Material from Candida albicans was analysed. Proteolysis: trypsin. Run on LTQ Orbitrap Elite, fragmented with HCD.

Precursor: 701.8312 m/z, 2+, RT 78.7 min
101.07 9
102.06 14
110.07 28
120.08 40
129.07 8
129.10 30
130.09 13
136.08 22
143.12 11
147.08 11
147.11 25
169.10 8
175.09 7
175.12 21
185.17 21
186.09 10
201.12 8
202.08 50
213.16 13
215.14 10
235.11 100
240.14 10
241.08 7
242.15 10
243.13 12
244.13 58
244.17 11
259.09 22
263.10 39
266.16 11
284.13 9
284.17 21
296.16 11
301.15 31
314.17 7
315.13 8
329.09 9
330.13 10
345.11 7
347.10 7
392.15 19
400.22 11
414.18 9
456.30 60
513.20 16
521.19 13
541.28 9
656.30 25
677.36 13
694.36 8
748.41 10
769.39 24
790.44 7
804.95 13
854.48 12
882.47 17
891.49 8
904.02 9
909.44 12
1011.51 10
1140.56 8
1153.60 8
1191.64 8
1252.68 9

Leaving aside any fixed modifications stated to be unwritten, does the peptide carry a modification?
No reportable modification.

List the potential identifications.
{"DFEELIDEQHK": "very strong"}

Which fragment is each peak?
{"y1": 147.11, "y2": 284.17, "y4": 541.28, "y5": 656.30, "y6": 769.39, "y7": 882.47, "y8": 1011.51, "y9": 1140.56, "b2": 263.10, "b3": 392.15, "b4": 521.19, "y1-H2O": 129.10, "y1-NH3": 130.09, "y2-H2O": 266.16, "a2": 235.11, "immonium Q": 101.07, "immonium E": 102.06, "immonium H": 110.07, "immonium F": 120.08}

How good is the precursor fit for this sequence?
The mass error is +4.7 ppm, as the calculated m/z is 701.8279.

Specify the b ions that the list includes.
b2, b3 and b4.

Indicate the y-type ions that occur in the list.
y1, y2, y4, y5, y6, y7, y8 and y9.